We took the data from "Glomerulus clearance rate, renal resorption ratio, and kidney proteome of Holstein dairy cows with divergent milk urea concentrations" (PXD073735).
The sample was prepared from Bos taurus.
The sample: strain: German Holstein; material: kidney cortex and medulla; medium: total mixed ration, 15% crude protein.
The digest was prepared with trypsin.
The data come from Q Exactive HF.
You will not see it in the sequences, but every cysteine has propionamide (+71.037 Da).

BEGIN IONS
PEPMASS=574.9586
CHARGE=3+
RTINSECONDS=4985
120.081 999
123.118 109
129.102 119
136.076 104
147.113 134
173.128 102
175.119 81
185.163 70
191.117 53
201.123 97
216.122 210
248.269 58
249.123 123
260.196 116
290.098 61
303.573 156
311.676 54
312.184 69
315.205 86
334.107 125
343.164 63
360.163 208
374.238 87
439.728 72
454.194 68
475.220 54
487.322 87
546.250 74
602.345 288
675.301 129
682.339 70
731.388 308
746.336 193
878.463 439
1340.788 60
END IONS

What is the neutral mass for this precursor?
1721.854 Da, i.e. (m/z − 1.00728) × 3.

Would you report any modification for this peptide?
Yes. Modification(s): oxidation on M3.

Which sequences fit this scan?
ADM[Oxidation]VIEAVFEDLNLK (99%)

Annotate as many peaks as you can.
120.081: imm. F, 129.102: y1-H2O, 147.113: y1, 260.196: y2, 334.107: b3, 374.238: y3, 439.728: y7++, 475.220: int(DM[Oxidation]VI), 487.322: y4, 546.250: b5, 602.345: y5, 675.301: b6, 682.339: b7-CH4SO, 731.388: y6, 746.336: b7, 878.463: y7

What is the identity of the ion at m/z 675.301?
Peak m/z 675.301 -> b6: the first 6 residues (ADMVIE), charge 1+.

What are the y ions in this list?
y1, y2, y3, y4, y5, y6 and y7.

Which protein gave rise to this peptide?
Trifunctional enzyme subunit alpha, mitochondrial (O62828), residues 451 to 465 (other genes whose proteins hold it: 2).

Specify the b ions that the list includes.
b3, b5, b6 and b7.